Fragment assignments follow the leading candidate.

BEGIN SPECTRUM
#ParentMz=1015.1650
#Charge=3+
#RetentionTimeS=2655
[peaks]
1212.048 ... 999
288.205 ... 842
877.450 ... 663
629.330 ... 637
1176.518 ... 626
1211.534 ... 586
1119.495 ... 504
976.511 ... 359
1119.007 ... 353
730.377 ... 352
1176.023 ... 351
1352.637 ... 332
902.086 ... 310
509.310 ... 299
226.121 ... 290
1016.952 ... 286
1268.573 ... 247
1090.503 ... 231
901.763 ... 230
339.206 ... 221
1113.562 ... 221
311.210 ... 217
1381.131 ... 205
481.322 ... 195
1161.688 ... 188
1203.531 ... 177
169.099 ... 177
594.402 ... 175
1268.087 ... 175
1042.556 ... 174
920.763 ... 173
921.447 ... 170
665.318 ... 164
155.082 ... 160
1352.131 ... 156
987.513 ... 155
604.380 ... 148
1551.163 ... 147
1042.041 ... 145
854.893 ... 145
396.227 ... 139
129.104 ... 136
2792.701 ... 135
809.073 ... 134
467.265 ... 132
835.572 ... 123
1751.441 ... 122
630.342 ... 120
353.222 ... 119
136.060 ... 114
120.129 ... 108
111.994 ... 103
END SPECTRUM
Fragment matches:
288.205  y2
629.330  y5
730.377  y6
877.450  y7
976.511  y8
1113.562  y9
665.318  y11++
1016.952  y16++
1090.503  y17++
1119.007  y18++
1176.023  y19++
1211.534  y20++
1268.087  y21++
1352.131  y23++
920.763  y24+++
509.310  b6
604.380  b7-H2O
155.082  internal GP
169.099  internal PA
226.121  internal GPA
339.206  internal IGPA
353.222  internal PAIA
467.265  internal PAIAN
1176.518  y19++ 13C
1352.637  y23++ 13C
Call: LGIGPAIANGFYYDFDSEHVFTPEDLR - secure
Modified residues: none | Calculated mass: 3042.4400 Da | Bond coverage: 15 of 26 | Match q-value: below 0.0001 | Protein: Threonine--tRNA ligase (thrS, A0A8S0Y1T8) | Taxon: Acididesulfobacillus acetoxydans | Order not shown by the fragments: L1-I3, P5-A6, Y12-D16, S17-E18, P23-D25, L26-R27

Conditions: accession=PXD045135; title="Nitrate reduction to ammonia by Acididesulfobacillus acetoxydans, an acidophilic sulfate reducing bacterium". The specimen is from Acididesulfobacillus acetoxydans. Recorded for this sample: strain: DSM 29876; material: cells; medium: anoxic basal medium with glycerol and yeast extract; time: mid-exponential phase; treatment: nitrate as electron acceptor (20 mM nitrate). The protein sample was treated with trypsin for digestion. The instrument was Orbitrap Exploris 480, and the fragmentation method was HCD.